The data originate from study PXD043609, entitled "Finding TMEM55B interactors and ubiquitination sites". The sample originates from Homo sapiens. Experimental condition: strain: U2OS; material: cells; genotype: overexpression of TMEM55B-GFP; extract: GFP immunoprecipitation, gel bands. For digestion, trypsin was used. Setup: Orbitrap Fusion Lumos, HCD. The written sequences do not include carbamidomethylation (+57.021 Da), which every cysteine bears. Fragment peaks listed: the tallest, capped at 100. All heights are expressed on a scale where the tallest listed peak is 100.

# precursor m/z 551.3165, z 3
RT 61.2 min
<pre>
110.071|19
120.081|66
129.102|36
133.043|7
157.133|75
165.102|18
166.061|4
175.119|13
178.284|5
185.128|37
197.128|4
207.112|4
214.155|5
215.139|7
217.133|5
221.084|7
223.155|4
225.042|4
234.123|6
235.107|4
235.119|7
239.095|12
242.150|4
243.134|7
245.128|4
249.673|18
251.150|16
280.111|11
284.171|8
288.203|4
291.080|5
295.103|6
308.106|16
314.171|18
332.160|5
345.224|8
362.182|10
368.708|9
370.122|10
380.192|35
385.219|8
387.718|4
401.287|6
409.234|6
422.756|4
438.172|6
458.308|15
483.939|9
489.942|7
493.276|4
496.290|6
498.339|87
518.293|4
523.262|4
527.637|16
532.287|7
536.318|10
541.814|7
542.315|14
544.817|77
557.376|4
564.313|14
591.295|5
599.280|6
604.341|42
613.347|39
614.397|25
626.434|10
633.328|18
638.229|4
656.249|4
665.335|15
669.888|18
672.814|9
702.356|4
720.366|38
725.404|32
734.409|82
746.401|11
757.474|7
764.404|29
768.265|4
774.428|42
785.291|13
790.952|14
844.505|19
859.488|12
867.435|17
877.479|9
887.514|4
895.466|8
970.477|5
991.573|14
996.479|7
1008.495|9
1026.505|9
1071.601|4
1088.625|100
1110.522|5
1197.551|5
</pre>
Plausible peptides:
#1 ALELHPFSMKPLLR (confidence 99%)
Mods: none; Formula: C77H126N20O18S; Monoisotopic mass: 1650.9280 Da; Mass error: -0.2 ppm; Intensity explained: 64%; Cleavages seen: 13 of 13; Source protein: Sperm-associated antigen 1 (SPAG1, Q07617); Protein's organism: Homo sapiens
Ions assigned:
110.071: immonium H
120.081: immonium F
157.133: a2
175.119: y1
185.128: b2
207.112: FS-CO internal
215.139: LE-CO internal
217.133: PF-CO internal
223.155: LH-CO internal
235.107: FS internal
235.119: HP internal
243.134: LE internal
245.128: PF internal
249.673: y4 2+
251.150: LH internal
288.203: y2
314.171: b3
332.160: PFS internal
362.182: ELH-H2O internal
380.192: ELH internal
401.287: y3
422.756: y7 2+
489.942: y12 3+
493.276: LELH internal
496.290: y8 2+
498.339: y4
527.637: y13 3+
536.318: a5
544.817: y9 2+
564.313: b5
591.295: PFSMK internal
604.341: y10-H2O 2+
613.347: y10 2+
626.434: y5
669.888: y11 2+
725.404: y12-H2O 2+
734.409: y12 2+
757.474: y6
790.952: y13 2+
844.505: y7
895.466: b8
991.573: y8
1008.495: b9-H2O
1026.505: b9
1071.601: y9-NH3
1088.625: y9